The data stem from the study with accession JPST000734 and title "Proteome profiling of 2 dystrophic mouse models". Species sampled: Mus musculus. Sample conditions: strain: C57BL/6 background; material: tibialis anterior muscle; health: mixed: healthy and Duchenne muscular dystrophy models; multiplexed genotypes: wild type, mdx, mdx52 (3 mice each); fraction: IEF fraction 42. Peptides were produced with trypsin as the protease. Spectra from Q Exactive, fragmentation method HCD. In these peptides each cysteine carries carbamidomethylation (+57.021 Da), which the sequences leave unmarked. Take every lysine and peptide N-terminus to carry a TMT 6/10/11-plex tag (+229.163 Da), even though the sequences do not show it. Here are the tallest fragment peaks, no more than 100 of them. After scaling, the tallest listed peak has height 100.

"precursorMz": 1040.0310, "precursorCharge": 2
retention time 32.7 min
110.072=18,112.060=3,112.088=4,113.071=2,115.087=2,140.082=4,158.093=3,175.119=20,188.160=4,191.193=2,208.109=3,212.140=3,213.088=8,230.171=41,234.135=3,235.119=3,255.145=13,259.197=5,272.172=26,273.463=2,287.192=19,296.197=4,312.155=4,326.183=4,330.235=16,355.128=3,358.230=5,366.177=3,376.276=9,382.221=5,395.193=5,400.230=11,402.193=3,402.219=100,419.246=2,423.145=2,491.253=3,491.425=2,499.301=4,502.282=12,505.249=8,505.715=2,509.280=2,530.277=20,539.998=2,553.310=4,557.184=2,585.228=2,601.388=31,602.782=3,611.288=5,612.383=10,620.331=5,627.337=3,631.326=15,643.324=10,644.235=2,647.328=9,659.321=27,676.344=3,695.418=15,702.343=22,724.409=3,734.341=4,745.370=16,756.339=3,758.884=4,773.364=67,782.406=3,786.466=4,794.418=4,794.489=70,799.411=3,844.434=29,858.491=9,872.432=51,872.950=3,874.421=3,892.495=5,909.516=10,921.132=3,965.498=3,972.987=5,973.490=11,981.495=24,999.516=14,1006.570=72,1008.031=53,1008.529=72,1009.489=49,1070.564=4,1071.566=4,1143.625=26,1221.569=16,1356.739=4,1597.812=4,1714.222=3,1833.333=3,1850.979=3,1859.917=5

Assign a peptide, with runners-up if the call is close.
GDQENVHPDVM[+15.9949]LVQPR
Certainty: 99%

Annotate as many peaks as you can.
175.119 = y1+ | 272.172 = y2+ | 400.230 = y3+ | 499.301 = y4+ | 612.383 = y5+ | 858.491 = y7+ | 1070.564 = y9+ | 287.192 = b1+ | 402.219 = b2+ | 530.277 = b3+ | 659.321 = b4+ | 773.364 = b5+ | 872.432 = b6+ | 1009.489 = b7+ | 1221.569 = b9+ | 611.288 = b9++ | 734.341 = b11++ | 158.093 = y1-NH3+ | 255.145 = y2-NH3+ | 382.221 = y3-H2O+ | 695.418 = y6-CH4SO+ | 794.489 = y7-CH4SO+ | 909.516 = y8-CH4SO+ | 1006.570 = y9-CH4SO+ | 1143.625 = y10-CH4SO+ | 1356.739 = y12-CH4SO+ | 756.339 = b5-NH3+ | 602.782 = b9-NH3++ | 259.197 = a1+ | 502.282 = a3+ | 631.326 = a4+ | 745.370 = a5+ | 844.434 = a6+ | 981.495 = a7+ | 1008.031 = p-CH4SO++ | 312.155 = internal PDV | 110.072 = H immonium | 112.088 = R-NH3 immonium | 230.171 = intact tag | 1008.529 = p-CH4SO++ M+1 | 1071.566 = y9+ M+1

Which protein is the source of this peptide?
Importin subunit beta-1 (Kpnb1, P70168), residues 778 to 793.

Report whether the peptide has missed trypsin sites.
Zero.